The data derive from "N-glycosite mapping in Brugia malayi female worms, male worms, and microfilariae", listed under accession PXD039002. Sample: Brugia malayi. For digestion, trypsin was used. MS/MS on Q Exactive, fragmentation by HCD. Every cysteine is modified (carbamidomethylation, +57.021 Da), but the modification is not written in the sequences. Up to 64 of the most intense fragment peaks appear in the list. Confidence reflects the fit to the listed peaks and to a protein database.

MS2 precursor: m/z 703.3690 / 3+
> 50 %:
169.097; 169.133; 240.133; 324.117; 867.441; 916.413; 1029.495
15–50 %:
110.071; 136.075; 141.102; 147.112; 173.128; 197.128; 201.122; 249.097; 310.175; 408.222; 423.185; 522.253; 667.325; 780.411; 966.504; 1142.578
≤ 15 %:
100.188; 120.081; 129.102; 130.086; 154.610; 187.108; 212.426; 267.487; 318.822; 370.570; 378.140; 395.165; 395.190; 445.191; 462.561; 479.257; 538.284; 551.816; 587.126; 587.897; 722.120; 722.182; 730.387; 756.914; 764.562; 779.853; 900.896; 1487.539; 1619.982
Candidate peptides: {"[Gln->pyro-Glu]-QDPVVQHELLVSLEDIYK": "99%"}
Mods: cyclisation to pyroglutamate on the N-terminus | Precursor error: +0.7 ppm | Explained intensity: 69% | Bond coverage: 12 of 17 | Source protein: DnaJ homolog subfamily B member 13 (Bma-dnj-13, A0A0J9XYB9) | Location: 153-170 | Taxon: Brugia malayi | Stretches of unproven order: Q1-P3, Q6-E8, D15-I16
Annotated peaks:
y(7)+ 867.441
int(VS-H2O) 169.097
int(PV-CO) 169.133
b(8)+ 916.413
b(9)+ 1029.495
b(3)+ 324.117
b(10)+ 1142.578
imm(Y) 136.075
int(SL) 201.122
b(4)+ 423.185
int(SL-CO) 173.128
imm(H) 110.071
y(1)+ 147.112
y(6)+ 780.411
y(8)+ 966.504
y(2)+ 310.175
b(5)+ 522.253
int(PV) 197.128
y(5)+ 667.325
a(4)+ 395.190
y(1)-H2O+ 129.102
y(1)-NH3+ 130.086
int(QHE) 395.165
int(SLED) 445.191
y(4)+ 538.284
int(VS) 187.108